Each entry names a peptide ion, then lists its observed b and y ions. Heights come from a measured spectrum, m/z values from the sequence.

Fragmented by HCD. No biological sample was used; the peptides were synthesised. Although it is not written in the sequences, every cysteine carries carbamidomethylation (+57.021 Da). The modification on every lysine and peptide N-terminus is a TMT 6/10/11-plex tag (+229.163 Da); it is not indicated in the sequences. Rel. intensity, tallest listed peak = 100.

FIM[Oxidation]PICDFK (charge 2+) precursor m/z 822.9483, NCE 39
376.276 27 y1+
377.239 100 b1+
490.323 56 b2+
504.773 3 y6++
523.344 68 y2+
637.358 10 b3+
638.371 11 y3+
798.402 16 y4+
911.486 3 y5+
1007.526 3 b6+
1008.539 25 y6+
1122.552 1 b7+

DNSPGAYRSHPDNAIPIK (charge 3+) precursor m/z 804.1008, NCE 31
345.197 14 b1+
376.276 29 y1+
546.272 14 b3+
586.413 100 y3+
657.823 14 b10++
763.863 100 b12++
820.884 14 b13++
856.403 29 b14++
884.577 29 y6+
912.945 43 b15++
933.015 14 y15++

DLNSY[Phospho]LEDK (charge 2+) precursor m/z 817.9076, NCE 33
345.197 56 b1+
376.276 100 y1+
458.281 26 b2+
491.303 23 y2+
572.324 28 b3+
620.345 12 y3+
645.813 1 y8++
659.356 11 b4+
733.429 11 y4+
902.386 6 b5+
976.459 5 y5+
1015.470 6 b6+
1063.491 13 y6+
1144.512 8 b7+
1177.534 11 y7+
1259.539 29 b8+
1290.618 13 y8+

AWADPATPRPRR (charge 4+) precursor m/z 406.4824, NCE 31
166.114 2 y2++
175.119 34 y1+
301.207 32 b1+
317.526 44 y8+++
341.217 8 y5++
355.869 1 y9+++
391.741 17 y6++
427.259 38 y7++
428.273 6 y3+
475.786 100 y8++
487.287 49 b2+
533.299 6 y9++
558.324 47 b3+
568.818 2 y10++
673.351 47 b4+

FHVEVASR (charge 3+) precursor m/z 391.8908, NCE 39
175.119 29 y1+
257.652 28 b2++
262.151 9 y2+
307.187 5 b3++
333.188 27 y3+
371.708 8 b4++
377.239 100 b1+
399.217 2 y7++
432.257 47 y4+
514.298 84 b2+
561.299 46 y5+
613.366 3 b3+
660.367 9 y6+
742.409 2 b4+

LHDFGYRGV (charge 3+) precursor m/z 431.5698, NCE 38
118.086 2 y1+
175.108 1 y2+
240.660 70 b2++
298.174 46 b3++
331.209 6 y3+
343.254 100 b1+
400.219 5 b5++
475.728 2 y8++
480.313 22 b2+
494.272 12 y4+
551.294 70 y5+
595.340 25 b3+
698.362 40 y6+
799.430 1 b5+
813.389 15 y7+

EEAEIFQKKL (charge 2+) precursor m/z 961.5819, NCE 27
359.213 14 b1+
488.255 35 b2+
489.360 24 y2+
559.292 13 b3+
688.335 30 b4+
717.406 16 b8++
717.958 19 y8++
782.479 32 y9++
801.419 42 b5+
846.618 15 y3+
896.035 100 b9++
948.488 19 b6+
974.676 22 y4+
1076.546 10 b7+
1121.745 38 y5+
1234.829 17 y6+